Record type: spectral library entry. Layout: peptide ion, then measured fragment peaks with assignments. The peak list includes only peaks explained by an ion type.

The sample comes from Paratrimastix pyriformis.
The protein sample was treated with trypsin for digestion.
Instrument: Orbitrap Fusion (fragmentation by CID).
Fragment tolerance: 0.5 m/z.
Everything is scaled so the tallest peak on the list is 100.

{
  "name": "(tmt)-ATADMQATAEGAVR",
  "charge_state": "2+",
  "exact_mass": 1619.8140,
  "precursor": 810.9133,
  "data": [[301.32,8,"b1"],[387.86,7,"y8++"],[402.32,30,"y4 or b2"],[456.24,17,"b3-NH3"],[473.27,9,"b3"],[588.32,90,"b4"],[610.34,7,"y12++"],[703.23,14,"y7"],[719.40,19,"b5"],[774.39,95,"y8"],[801.95,89,"parent-H2O++"],[847.47,13,"b6"],[902.43,10,"y9"],[918.55,12,"b7"],[1019.68,15,"b8"],[1033.60,100,"y10"],[1148.77,11,"y11"],[1219.71,36,"y12 or b10"],[1320.83,30,"y13"],[1446.78,15,"b13"]]
}
Match confidence: confident, 99%

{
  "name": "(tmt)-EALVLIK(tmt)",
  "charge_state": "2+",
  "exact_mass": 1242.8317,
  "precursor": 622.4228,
  "data": [[331.33,15,"a1"],[359.26,38,"b1"],[376.32,75,"y1"],[377.50,6,"y1 isotope"],[402.33,9,"a2"],[430.28,42,"b2"],[489.28,66,"y2"],[490.32,5,"y2 isotope"],[515.29,13,"a3"],[543.37,100,"b3"],[602.40,85,"y3"],[603.50,7,"y3 isotope"],[613.37,30,"parent-H2O++"],[642.34,71,"b4"],[643.19,4,"b4 isotope"],[701.44,71,"y4"],[702.41,5,"y4 isotope"],[755.43,75,"b5"],[756.55,5,"b5 isotope"],[814.55,32,"y5"],[868.66,43,"b6"],[885.73,51,"y6"]]
}
Match confidence: confident, 99%

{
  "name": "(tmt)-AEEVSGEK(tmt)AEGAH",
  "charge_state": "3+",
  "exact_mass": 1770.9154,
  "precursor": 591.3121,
  "data": [[284.17,7,"y3"],[301.17,2,"b1"],[430.30,2,"b2"],[484.17,3,"y5"],[514.40,5,"y8++"],[557.99,8,"y9++"],[559.30,87,"b3"],[585.23,24,"parent-H2O+++"],[644.89,15,"b8++"],[658.47,3,"b4"],[680.27,9,"b9++"],[744.90,24,"b10++"],[773.42,23,"b11++"],[808.92,100,"b12++"]]
}
Match confidence: confident, 99%

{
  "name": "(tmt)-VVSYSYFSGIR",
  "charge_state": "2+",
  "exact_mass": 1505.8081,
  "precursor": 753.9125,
  "data": [[301.29,31,"a1"],[329.32,47,"b1"],[428.32,22,"b2"],[515.30,21,"b3"],[516.36,9,"b3 isotope"],[678.32,33,"b4"],[742.51,21,"y6"],[745.36,100,"parent-H2O++"],[829.50,41,"y7"],[910.63,9,"b6-H2O"],[992.43,9,"y8"],[1075.64,12,"b7"],[1079.59,43,"y9"],[1178.59,47,"y10"]]
}
Match confidence: confident, 99%

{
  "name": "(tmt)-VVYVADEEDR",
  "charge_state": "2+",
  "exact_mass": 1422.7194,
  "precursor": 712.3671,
  "data": [[273.10,2,"y2-NH3"],[290.24,22,"y2"],[301.32,11,"a1"],[329.37,24,"b1"],[400.41,3,"a2"],[419.17,9,"y3"],[428.36,24,"b2"],[530.23,7,"y4-H2O"],[548.20,76,"y4"],[549.36,5,"y4 isotope"],[563.35,3,"a3"],[591.37,22,"b3"],[592.25,1,"b3 isotope"],[646.20,3,"y5-NH3"],[690.56,29,"b4"],[703.33,10,"parent-H2O++"],[734.28,11,"y6"],[761.43,14,"b5"],[833.34,11,"y7"],[876.61,100,"b6"],[996.61,31,"y8"],[1005.52,19,"b7"],[1006.34,5,"b7 isotope"],[1095.72,49,"y9"],[1106.75,2,"a8"],[1134.77,31,"b8"],[1249.71,39,"b9"],[1250.54,5,"b9 isotope"]]
}
Match confidence: confident, 99%